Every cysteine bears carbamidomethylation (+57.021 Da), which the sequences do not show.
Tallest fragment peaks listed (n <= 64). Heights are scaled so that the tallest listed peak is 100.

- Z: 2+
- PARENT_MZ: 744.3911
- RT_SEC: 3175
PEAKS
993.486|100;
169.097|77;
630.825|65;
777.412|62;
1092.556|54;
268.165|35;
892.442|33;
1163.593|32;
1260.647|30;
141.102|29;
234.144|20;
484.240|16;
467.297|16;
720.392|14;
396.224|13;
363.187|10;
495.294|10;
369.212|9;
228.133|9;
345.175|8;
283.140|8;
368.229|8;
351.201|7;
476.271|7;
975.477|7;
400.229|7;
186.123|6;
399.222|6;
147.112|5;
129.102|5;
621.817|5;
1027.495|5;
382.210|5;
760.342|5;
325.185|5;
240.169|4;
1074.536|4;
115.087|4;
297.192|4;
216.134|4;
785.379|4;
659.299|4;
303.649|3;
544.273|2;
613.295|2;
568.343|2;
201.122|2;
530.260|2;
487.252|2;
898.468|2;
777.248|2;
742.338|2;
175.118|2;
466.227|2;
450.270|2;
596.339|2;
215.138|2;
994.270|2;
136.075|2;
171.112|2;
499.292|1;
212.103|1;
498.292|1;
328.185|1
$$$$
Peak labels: 129.102: y1-H2O, 141.102: PA-CO internal, 147.112: y1, 169.097: PA internal, 171.112: GL internal, 201.122: VT internal, 216.134: y2-H2O, 228.133: b3, 234.144: y2, 268.165: GLP internal, 297.192: a4, 325.185: b4, 345.175: y3-H2O, 363.187: y3, 368.229: a5, 369.212: PAVT internal, 396.224: b5, 467.297: a6, 476.271: y4, 484.240: PAVTD internal, 487.252: PFLE internal, 495.294: b6, 568.343: a7, 596.339: b7, 621.817: y12-H2O(2+), 630.825: y12(2+), 720.392: y6, 777.412: y7, 892.442: y8, 975.477: y9-H2O, 993.486: y9, 1074.536: y10-H2O, 1092.556: y10, 1163.593: y11, 1260.647: y12
Proposed sequence: GGLPAVTDGPFLESK (prob. 0.99)
Theoretical neutral mass: 1486.7668 Da | Precursor mass error: +0.6 ppm | Bonds covered: 11 of 14 | From protein: YCII-related domain-containing protein (RAM_35290, A0A9R0P3I4) | Residues: 61-75 | Protein's organism: Amycolatopsis mediterranei | Measured neutral mass: 1486.768 Da

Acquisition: Sample organism: Amycolatopsis mediterranei S699. Sample conditions: material: cells. Peptides were produced with trypsin as the protease. Data were collected on Q Exactive.